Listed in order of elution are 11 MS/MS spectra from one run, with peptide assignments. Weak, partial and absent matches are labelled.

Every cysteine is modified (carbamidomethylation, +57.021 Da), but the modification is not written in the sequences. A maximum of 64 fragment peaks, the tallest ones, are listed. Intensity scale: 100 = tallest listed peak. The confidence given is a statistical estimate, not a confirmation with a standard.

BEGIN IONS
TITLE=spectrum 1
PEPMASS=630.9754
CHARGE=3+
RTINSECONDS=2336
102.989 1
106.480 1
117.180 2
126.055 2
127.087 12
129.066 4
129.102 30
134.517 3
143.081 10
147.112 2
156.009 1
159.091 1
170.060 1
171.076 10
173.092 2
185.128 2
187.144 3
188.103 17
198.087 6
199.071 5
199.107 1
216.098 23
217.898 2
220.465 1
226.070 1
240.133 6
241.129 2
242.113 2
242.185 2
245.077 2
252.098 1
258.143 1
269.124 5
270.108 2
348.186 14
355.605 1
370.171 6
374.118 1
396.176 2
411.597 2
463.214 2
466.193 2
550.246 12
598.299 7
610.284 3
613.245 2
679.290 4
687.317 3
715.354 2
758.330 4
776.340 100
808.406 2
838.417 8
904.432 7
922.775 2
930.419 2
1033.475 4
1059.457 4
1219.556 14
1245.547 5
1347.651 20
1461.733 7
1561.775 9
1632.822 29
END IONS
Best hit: NTATIK[Acetyl]WEKPESDGGSK with an M+1 precursor, 99%
Mods: acetylation on K6
Elemental formula: C81H128N22O30
Matched intensity: 60%
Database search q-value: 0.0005
Neutral mass: 1889.904 Da (M+1 peak)
Peak identities: y1-H2O at 129.102 | y1 at 147.112 | immonium W at 159.091 | int TA at 173.092 | a2 at 188.103 | b2-H2O at 198.087 | b2-NH3 at 199.071 | b2 at 216.098 | int EK-H2O at 240.133 | int EK at 258.143 | b3-H2O at 269.124 | b3-NH3 at 270.108 | y4 at 348.186 | b4-H2O at 370.171 | y5 at 463.214 | y6 at 550.246 | y11^2 at 610.284 | y7 at 679.290 | y8-H2O at 758.330 | y8 at 776.340 | y9 at 904.432 | y10 at 1033.475 | y11 at 1219.556

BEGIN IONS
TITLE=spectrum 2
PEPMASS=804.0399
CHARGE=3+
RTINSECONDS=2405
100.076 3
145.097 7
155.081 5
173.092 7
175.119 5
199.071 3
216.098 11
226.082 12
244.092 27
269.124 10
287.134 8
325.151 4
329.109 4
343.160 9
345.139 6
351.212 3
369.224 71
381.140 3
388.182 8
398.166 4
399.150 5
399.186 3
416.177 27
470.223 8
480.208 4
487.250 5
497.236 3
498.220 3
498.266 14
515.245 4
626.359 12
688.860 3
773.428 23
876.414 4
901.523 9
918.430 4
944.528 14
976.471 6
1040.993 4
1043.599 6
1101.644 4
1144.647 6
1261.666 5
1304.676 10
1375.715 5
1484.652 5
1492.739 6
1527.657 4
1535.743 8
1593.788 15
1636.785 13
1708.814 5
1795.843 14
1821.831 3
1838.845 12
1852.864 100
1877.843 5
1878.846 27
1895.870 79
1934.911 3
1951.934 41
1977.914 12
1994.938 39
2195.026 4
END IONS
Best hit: ATNEVGSDTCACTVK[Carbamyl]FKEPPR, 90%
Mods: carbamylation on K15
Elemental formula: C99H160N30O36S2
Matched intensity: 67%
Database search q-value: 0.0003
Neutral mass: 2409.098 Da
Peak identities: a2 at 145.097 | b2-H2O at 155.081 | b2 at 173.092 | y1 at 175.119 | int TN at 216.098 | int NE-H2O at 226.082 | int NE at 244.092 | b3-H2O at 269.124 | b3 at 287.134 | int NEV-H2O at 325.151 | int NEV at 343.160 | int TNE at 345.139 | y3-H2O at 351.212 | y3 at 369.224 | a4 at 388.182 | b4-H2O at 398.166 | b4-NH3 at 399.150 | b4 at 416.177 | a5 at 487.250 | b5-H2O at 497.236 | b5-NH3 at 498.220 | y4 at 498.266 | b5 at 515.245 | y5 at 626.359 | y6 at 773.428 | y14^2 at 876.414 | y7 at 944.528 | y8 at 1043.599 | y9 at 1144.647 | y10 at 1304.676 | y11 at 1375.715 | y12 at 1535.743 | y13 at 1636.785 | y15-NH3 at 1821.831 | y15 at 1838.845 | y16-H2O at 1877.843 | y16-NH3 at 1878.846 | y16 at 1895.870 | y17-NH3 at 1977.914 | y17 at 1994.938

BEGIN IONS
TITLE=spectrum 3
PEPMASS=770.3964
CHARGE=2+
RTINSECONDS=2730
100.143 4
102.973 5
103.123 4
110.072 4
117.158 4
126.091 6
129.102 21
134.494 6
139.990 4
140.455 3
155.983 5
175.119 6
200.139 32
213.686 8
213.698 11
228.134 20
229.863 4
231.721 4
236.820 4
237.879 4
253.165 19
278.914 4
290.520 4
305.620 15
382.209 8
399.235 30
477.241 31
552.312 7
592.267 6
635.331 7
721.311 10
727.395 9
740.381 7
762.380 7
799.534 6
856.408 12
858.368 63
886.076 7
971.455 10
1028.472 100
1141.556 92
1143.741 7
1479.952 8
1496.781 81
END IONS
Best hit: NLK[Acetyl]LGIHEDSTNR with an M+1 precursor, 99%
Mods: acetylation on K3
Elemental formula: C64H107N21O23
Matched intensity: 54%
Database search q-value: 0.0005
Neutral mass: 1538.778 Da (M+1 peak)
Peak identities: immonium H at 110.072 | immonium K(ac)-NH3 at 126.091 | y1 at 175.119 | a2 at 200.139 | b2 at 228.134 | y4 at 477.241 | y5 at 592.267 | y6 at 721.311 | y7 at 858.368 | y8 at 971.455 | y9 at 1028.472 | y10 at 1141.556

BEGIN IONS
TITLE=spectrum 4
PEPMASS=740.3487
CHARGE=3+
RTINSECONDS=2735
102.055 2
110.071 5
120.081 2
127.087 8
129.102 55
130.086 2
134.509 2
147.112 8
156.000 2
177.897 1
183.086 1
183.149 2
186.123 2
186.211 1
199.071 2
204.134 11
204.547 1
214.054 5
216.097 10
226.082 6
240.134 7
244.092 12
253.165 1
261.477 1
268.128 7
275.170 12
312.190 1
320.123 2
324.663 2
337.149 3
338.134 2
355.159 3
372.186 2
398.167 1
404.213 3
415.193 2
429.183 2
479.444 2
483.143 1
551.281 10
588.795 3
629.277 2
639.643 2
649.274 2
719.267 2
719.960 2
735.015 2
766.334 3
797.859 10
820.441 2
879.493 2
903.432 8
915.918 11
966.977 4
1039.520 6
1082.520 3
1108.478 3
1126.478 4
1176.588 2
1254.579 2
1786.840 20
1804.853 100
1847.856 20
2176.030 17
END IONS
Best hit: NEK[Acetyl]PLTSDDHCSLKFEAGK with an M+1 precursor, 99%
Mods: acetylation on K3
Elemental formula: C94H148N26O34S
Matched intensity: 65%
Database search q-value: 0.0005
Neutral mass: 2218.024 Da (M+1 peak)
Peak identities: immonium E at 102.055 | immonium H at 110.071 | immonium F at 120.081 | y1-H2O at 129.102 | y1-NH3 at 130.086 | y1 at 147.112 | y2-H2O at 186.123 | y2 at 204.134 | a2 at 216.097 | b2-H2O at 226.082 | b2 at 244.092 | y3 at 275.170 | int PLT at 312.190 | y4 at 404.213 | y5 at 551.281 | y10^2 at 588.795 | int PLTSDD at 629.277 | y14^2 at 797.859 | y8 at 879.493 | y9 at 1039.520 | y10 at 1176.588 | y16-H2O at 1786.840 | y16 at 1804.853

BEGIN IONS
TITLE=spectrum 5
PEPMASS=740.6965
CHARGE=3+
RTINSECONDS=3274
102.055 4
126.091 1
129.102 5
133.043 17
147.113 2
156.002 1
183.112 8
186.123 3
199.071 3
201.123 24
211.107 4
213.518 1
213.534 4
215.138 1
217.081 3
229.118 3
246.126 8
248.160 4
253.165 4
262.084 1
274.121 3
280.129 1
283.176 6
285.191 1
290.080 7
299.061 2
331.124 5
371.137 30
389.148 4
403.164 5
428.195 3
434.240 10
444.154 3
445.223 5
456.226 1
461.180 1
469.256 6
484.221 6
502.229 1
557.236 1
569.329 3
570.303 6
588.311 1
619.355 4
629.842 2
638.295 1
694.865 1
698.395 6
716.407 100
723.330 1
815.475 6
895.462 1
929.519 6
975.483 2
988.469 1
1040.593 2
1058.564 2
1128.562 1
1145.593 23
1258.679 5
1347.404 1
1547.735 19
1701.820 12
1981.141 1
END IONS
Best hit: EVCLK[Acetyl]CEISENVPGKWTK with an M+1 precursor, 99%
Mods: acetylation on K5
Elemental formula: C96H155N25O31S2
Matched intensity: 79%
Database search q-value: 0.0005
Neutral mass: 2219.068 Da (M+1 peak)
Peak identities: a1 at 102.055 | immonium K(ac)-NH3 at 126.091 | y1-H2O at 129.102 | immonium C(cam) at 133.043 | y1 at 147.113 | int GK at 186.123 | int SE-H2O at 199.071 | a2 at 201.123 | b2-H2O at 211.107 | int SE at 217.081 | b2 at 229.118 | int CL-CO at 246.126 | y2 at 248.160 | int CE-CO at 262.084 | int CL at 274.121 | int PGK at 283.176 | int CE at 290.080 | int SEN at 331.124 | b3-H2O at 371.137 | b3 at 389.148 | int CEI at 403.164 | y3 at 434.240 | int PGKW at 469.256 | b4-H2O at 484.221 | b4 at 502.229 | int PGKWT at 570.303 | y5 at 619.355 | y11^2 at 629.842 | y6-H2O at 698.395 | y6 at 716.407 | y7 at 815.475 | y8 at 929.519 | y9 at 1058.564 | y10-NH3 at 1128.562 | y10 at 1145.593 | y11 at 1258.679

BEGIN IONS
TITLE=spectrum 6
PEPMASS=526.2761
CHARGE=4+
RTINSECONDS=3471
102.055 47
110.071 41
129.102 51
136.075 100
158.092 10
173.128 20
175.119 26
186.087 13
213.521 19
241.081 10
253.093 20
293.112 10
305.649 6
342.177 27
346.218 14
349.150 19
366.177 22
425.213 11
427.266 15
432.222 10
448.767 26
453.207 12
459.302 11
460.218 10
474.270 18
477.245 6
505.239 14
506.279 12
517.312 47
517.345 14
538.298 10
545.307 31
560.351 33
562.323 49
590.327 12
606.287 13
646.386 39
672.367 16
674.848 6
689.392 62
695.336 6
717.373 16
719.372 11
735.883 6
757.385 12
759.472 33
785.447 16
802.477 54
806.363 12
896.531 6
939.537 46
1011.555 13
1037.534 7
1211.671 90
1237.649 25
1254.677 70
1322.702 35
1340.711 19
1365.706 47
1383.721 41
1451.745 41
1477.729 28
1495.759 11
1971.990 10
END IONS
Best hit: IKNAYEESLDHLETLK[Carbamyl]R, 70% or something unlisted, 30%
Neutral mass: 2101.075 Da
Peak identities: immonium E at 102.055 | immonium H at 110.071 | immonium Y at 136.075 | y1-NH3 at 158.092 | y1 at 175.119 | int NA at 186.087 | int DH at 253.093 | int YE at 293.112 | y2 at 346.218 | int NAY at 349.150 | int LDH at 366.177 | b4 at 427.266 | int SLDH at 453.207 | y3 at 459.302 | int KNAY at 477.245 | y4 at 560.351 | b5 at 590.327 | y5-NH3 at 672.367 | y5 at 689.392 | b6 at 719.372 | y6-NH3 at 785.447 | y6 at 802.477 | y7 at 939.537 | y8-NH3 at 1037.534 | y10-NH3 at 1237.649 | y10 at 1254.677 | y11-H2O at 1365.706 | y11 at 1383.721 | y16-NH3 at 1971.990

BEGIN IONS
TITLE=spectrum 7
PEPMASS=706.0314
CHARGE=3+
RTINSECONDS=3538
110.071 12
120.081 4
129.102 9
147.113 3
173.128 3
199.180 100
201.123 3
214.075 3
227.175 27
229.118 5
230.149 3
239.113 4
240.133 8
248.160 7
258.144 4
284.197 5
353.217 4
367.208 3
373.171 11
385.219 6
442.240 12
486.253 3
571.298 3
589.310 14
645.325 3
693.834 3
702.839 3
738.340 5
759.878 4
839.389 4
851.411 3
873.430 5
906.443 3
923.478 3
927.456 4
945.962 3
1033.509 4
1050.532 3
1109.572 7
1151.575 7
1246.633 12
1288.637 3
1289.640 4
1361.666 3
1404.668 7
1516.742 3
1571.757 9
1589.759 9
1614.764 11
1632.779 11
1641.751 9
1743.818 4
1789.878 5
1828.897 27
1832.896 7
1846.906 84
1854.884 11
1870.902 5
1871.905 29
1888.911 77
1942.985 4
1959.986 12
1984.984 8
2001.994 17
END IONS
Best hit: LLGSIDIDHTQYK[Carbamyl]FGHTK, 90%
Mods: carbamylation on K13
Elemental formula: C95H146N26O29
Matched intensity: 51%
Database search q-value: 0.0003
Neutral mass: 2115.072 Da
Peak identities: immonium H at 110.071 | immonium F at 120.081 | y1-H2O at 129.102 | y1 at 147.113 | int SI-CO at 173.128 | a2 at 199.180 | int SI at 201.123 | b2 at 227.175 | int ID at 229.118 | y2-H2O at 230.149 | int HT at 239.113 | int LGS-H2O at 240.133 | y2 at 248.160 | int LGS at 258.144 | b3 at 284.197 | b4-H2O at 353.217 | y3-H2O at 367.208 | int GSID at 373.171 | y3 at 385.219 | y4 at 442.240 | y5-H2O at 571.298 | y5 at 589.310 | y10^2 at 645.325 | y11-H2O^2 at 693.834 | y11^2 at 702.839 | y14^2 at 873.430 | y7-NH3 at 906.443 | y7 at 923.478 | y8-H2O at 1033.509 | y10 at 1289.640 | y11 at 1404.668 | y13-H2O at 1614.764 | y13 at 1632.779 | y15 at 1832.896 | y16-H2O at 1871.905 | y17-H2O at 1984.984

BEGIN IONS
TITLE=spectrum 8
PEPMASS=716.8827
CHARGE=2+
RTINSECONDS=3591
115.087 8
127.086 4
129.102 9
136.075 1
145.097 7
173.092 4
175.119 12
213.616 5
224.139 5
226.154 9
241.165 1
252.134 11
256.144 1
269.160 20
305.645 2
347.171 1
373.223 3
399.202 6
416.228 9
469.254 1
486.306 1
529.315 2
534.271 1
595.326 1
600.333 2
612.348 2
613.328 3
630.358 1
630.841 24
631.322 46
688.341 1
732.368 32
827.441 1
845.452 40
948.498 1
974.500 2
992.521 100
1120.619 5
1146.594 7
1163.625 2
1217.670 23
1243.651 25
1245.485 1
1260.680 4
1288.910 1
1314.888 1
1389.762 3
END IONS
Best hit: TAPK[Acetyl]FLTPLMDR with an M+1 precursor, 98%
Mods: acetylation on K4
Elemental formula: C65H106N16O18S
Matched intensity: 56%
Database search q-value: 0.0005
Neutral mass: 1431.751 Da (M+1 peak)
Peak identities: a2 at 145.097 | b2 at 173.092 | y1 at 175.119 | b3-H2O at 252.134 | y4 at 534.271 | y5 at 631.322 | y6 at 732.368 | y7-H2O at 827.441 | y7 at 845.452 | y8 at 992.521

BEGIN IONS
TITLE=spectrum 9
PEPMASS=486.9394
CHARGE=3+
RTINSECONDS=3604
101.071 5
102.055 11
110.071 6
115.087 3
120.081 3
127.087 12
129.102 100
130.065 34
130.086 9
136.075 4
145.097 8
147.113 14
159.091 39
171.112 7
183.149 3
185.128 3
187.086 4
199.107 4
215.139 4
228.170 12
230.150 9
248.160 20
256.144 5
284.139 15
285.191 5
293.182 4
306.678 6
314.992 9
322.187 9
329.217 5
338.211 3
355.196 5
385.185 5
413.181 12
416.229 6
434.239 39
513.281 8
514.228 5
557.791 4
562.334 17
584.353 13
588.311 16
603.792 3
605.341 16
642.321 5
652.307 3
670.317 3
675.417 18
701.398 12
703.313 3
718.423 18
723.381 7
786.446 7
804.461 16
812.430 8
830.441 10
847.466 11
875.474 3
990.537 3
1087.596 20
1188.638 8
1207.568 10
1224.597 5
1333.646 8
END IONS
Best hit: VK[Carbamyl]TPWELKWTK, 55% or VKTPWELK[Carbamyl]WTK, 20% or [Carbamyl]-VKTPWELKWTK, 15% or something unlisted, 10%
Neutral mass: 1457.796 Da
Peak identities, assuming the first: immonium E at 102.055 | b2-H2O^2 at 127.087 | y1-H2O at 129.102 | y1-NH3 at 130.086 | y1 at 147.113 | immonium W at 159.091 | y2-H2O at 230.150 | y2 at 248.160 | y5^2 at 338.211 | b3-NH3 at 355.196 | int TPW at 385.185 | int PWE at 413.181 | y3-H2O at 416.229 | y3 at 434.239 | int TPWE at 514.228 | y4 at 562.334 | y5 at 675.417 | y6-H2O at 786.446 | y6 at 804.461 | y7 at 990.537 | y8 at 1087.596 | y9 at 1188.638

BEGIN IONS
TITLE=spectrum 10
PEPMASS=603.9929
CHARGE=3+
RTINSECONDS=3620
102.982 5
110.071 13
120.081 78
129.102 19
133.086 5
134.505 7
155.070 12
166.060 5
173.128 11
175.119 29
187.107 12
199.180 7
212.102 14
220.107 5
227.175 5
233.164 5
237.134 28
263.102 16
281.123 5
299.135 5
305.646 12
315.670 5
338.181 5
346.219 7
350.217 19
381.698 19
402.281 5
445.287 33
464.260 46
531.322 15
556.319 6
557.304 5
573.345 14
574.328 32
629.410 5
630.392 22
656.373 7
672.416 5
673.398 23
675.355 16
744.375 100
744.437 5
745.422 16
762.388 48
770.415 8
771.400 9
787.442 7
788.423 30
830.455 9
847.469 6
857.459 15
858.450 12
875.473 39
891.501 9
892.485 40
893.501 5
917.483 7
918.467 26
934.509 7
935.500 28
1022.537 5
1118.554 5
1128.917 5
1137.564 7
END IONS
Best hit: VHINPNSLFDVQ[Deamidated]VK[Acetyl]R with an M+1 precursor, 90%
Mods: deamidation on Q12 and acetylation on K14
Elemental formula: C81H129N23O24
Matched intensity: 52%
Neutral mass: 1808.957 Da (M+1 peak)
Peak identities: immonium H at 110.071 | immonium F at 120.081 | y1 at 175.119 | int NP at 212.102 | b2 at 237.134 | int FD at 263.102 | int PNS-H2O at 281.123 | int PNS at 299.135 | b6^2 at 338.181 | b3 at 350.217 | b7^2 at 381.698 | b4 at 464.260 | b6 at 675.355 | b7-H2O at 744.375 | b7 at 762.388 | b8-H2O at 857.459 | b8-NH3 at 858.450 | b8 at 875.473 | y7-NH3 at 917.483 | y7 at 934.509 | b9 at 1022.537 | b10 at 1137.564

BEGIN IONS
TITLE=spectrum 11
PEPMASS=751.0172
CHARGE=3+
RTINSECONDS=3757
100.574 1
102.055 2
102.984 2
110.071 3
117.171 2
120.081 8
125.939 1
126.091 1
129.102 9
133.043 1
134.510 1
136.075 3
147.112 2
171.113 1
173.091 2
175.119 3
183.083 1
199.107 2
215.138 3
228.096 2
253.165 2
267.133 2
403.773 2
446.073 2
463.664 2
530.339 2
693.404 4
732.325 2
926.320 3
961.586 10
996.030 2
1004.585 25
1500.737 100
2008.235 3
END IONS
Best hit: HNNCM[Oxidation]AECLTPTIYAK[Carbamyl]LR, 35% or something unlisted, 65%
Neutral mass: 2250.030 Da
Peak identities: immonium E at 102.055 | immonium H at 110.071 | immonium C(cam) at 133.043 | immonium Y at 136.075 | y1 at 175.119 | y4 at 530.339 | y5 at 693.404 | y8 at 1004.585

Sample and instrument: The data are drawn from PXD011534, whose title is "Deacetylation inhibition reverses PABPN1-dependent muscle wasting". The sample was taken from Mus musculus. The study asks how reduced PABPN1 levels cause muscle wasting by comparing proteome and acetylome of mouse muscles expressing shRNA against PABPN1 with control muscles. Acetylated peptides were enriched with anti-acetyl-lysine beads and analysed alongside total proteomes. Experimental condition: genotype: PABPN1 knockdown (shRNA); extract: acetyl-lysine peptide enrichment. Proteolysis: trypsin. Instrument = Q Exactive.